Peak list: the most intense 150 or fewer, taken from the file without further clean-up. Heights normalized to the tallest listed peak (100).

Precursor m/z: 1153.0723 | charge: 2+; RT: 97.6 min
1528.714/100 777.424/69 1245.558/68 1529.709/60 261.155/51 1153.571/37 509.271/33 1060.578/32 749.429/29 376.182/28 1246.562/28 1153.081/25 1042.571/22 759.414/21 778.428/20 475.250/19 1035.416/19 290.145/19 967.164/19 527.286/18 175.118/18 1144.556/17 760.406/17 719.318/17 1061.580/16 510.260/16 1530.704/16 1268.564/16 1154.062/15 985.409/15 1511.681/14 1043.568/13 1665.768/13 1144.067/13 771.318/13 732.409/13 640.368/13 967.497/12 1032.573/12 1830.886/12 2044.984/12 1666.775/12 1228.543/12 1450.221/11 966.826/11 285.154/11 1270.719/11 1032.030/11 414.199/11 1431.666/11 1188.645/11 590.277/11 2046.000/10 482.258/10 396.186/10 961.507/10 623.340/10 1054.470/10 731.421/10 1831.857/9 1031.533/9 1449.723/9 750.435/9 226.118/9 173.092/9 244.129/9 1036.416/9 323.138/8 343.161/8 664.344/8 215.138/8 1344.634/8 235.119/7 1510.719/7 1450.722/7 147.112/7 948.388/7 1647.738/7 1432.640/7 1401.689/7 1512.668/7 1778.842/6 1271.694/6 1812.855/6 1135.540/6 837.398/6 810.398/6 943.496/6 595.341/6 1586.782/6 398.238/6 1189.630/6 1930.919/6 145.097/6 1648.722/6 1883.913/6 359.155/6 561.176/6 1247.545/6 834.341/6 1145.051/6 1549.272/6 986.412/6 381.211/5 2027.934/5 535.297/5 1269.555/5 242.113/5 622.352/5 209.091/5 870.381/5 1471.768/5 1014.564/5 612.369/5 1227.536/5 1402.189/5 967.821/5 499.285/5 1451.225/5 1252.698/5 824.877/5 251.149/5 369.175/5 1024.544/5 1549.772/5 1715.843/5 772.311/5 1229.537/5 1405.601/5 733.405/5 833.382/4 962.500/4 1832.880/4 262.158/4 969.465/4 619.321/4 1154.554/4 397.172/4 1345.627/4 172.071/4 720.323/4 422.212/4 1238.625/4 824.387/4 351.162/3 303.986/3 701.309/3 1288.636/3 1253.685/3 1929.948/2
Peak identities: 147.112 -> y1 +K | 261.155 -> y2 +N | 376.182 -> y3 +D | 475.250 -> y4 +V | 590.277 -> y5 +D | 719.318 -> y6 +E | 834.341 -> y7 +D | 948.388 -> y8 +N | 1035.416 -> y9 +S | 1245.558 -> y11 +PI | 1344.634 -> y12 +V | 1431.666 -> y13 +S | 1528.714 -> y14 +P | 1665.768 -> y15 +H | 833.382 -> y15++ | 1778.842 -> y16 +L | 414.199 -> b4 | 527.286 -> b5 +L | 640.368 -> b6 +L | 777.424 -> b7 +H | 961.507 -> b9 +PS | 1060.578 -> b10 +V | 1270.719 -> b12 +PI | 1471.768 -> b14 +SN | 1715.843 -> b16 +DE | 1830.886 -> b17 +D | 1929.948 -> b18 +V | 2044.984 -> b19 +D | 244.129 -> y2-NH3 | 359.155 -> y3-NH3 | 701.309 -> y6-H2O | 1227.536 -> y11-H2O | 1228.543 -> y11-NH3 | 1510.719 -> y14-H2O | 1511.681 -> y14-NH3 | 1647.738 -> y15-H2O | 824.387 -> y15-H2O++ | 824.877 -> y15-NH3++ | 396.186 -> b4-H2O | 397.172 -> b4-NH3 | 509.271 -> b5-H2O | 510.260 -> b5-NH3 | 622.352 -> b6-H2O | 623.340 -> b6-NH3 | 759.414 -> b7-H2O | 760.406 -> b7-NH3 | 943.496 -> b9-H2O | 1042.571 -> b10-H2O | 1252.698 -> b12-H2O | 1253.685 -> b12-NH3 | 1812.855 -> b17-H2O | 2027.934 -> b19-NH3 | 215.138 -> a2 | 499.285 -> a5 | 612.369 -> a6 | 749.429 -> a7 | 1144.067 -> parent-H2O++ | 172.071 -> int GN | 235.119 -> int HP | 251.149 -> int LH | 285.154 -> int IGN | 381.211 -> int PSVP | 398.238 -> int IGNL | 262.158 -> y2 13C | 720.323 -> y6 13C | 750.435 -> a7 13C | 778.428 -> b7 13C | 1036.416 -> y9 13C | 1043.568 -> b10-H2O 13C | 1061.580 -> b10 13C | 1229.537 -> y11-NH3 13C | 1246.562 -> y11 13C | 1345.627 -> y12 13C | 1529.709 -> y14 13C | 1530.704 -> y14 13C2 | 1666.775 -> y15 13C | 2046.000 -> b19 13C
What it could be:
  EIGNLLHPSVPISNDEDVDNK - 99%
Error: +2.9 ppm; Share of listed intensity explained: 65%; Protein: Serine--tRNA ligase, cytoplasmic (SARS1, P49591); Measured neutral mass: 2304.130 Da; Order not fixed by the main ion series: E1-N4, P11-I12

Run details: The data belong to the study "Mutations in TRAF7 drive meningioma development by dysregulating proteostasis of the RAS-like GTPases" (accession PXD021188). The sample was taken from Homo sapiens. Recorded for this sample: material: primary meningeal cells; extract: tryptic digest, total proteome. Enzyme used for proteolysis: trypsin. Spectrometer: Q Exactive HF.